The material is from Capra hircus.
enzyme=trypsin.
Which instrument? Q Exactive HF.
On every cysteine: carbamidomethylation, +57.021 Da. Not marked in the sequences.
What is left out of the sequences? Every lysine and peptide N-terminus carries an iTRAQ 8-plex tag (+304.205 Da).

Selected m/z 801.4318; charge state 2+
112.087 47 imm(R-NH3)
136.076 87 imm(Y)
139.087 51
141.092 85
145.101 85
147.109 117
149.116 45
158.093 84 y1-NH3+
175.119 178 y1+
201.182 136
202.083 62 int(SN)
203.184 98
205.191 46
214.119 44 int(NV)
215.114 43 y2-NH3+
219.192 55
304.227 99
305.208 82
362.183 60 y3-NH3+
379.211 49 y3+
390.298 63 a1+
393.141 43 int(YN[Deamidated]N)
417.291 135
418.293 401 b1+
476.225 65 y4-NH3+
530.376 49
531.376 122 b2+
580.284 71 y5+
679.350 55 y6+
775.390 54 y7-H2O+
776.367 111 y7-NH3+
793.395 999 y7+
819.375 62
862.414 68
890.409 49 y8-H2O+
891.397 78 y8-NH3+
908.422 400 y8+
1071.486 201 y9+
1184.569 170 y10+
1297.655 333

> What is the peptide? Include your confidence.
LLYN[Deamidated]NVSNFGR (high, 99%)